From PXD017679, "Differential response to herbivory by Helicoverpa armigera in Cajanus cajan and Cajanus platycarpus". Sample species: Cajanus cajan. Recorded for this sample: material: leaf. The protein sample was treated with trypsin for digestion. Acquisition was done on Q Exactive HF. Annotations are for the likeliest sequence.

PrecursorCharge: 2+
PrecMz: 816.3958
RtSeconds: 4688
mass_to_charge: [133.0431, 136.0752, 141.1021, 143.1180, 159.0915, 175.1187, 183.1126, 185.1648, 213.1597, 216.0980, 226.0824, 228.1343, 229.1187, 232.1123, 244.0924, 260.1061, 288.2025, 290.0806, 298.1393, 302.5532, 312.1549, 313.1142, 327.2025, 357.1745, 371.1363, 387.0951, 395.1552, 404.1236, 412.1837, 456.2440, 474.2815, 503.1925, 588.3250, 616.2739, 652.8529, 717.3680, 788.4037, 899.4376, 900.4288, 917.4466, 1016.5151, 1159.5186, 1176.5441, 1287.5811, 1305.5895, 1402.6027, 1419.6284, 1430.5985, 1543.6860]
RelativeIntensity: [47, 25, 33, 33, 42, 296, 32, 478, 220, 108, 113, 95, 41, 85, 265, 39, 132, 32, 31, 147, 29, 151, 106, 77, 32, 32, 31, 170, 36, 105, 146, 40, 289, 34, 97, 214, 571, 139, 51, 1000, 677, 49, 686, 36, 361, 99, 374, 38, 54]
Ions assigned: 133.0431 = imm(C(cam)); 159.0915 = imm(W); 175.1187 = y1+; 185.1648 = a2+; 213.1597 = b2+; 216.0980 = internal NE-CO; 226.0824 = internal NE-H2O; 228.1343 = internal LN; 229.1187 = internal VE; 232.1123 = internal C(+57.02)V-CO; 244.0924 = internal NE; 260.1061 = internal C(+57.02)V; 288.2025 = y2+; 290.0806 = internal EC(+57.02); 327.2025 = b3+; 357.1745 = internal LNE; 404.1236 = internal NEC(+57.02); 456.2440 = b4+; 474.2815 = y3+; 503.1925 = internal NEC(+57.02)V; 588.3250 = y4+; 616.2739 = b5+; 717.3680 = y5+; 788.4037 = y6+; 899.4376 = y7-H2O+; 917.4466 = y7+; 1016.5151 = y8+; 1159.5186 = y9-NH3+; 1176.5441 = y9+; 1287.5811 = y10-H2O+; 1305.5895 = y10+; 1402.6027 = y11-NH3+; 1419.6284 = y11+
Leading candidate: VLNEC(+57.02)VEAENWLR, 0.99
Modifications: carbamidomethylation on C5 | Chemical formula: C70H110N20O23S | Precursor error: -0.2 ppm | Explained intensity: 89% | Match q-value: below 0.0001 | From protein: 97 kDa heat shock protein (KK1_031484, A0A151RWH6) | Protein positions: 728-740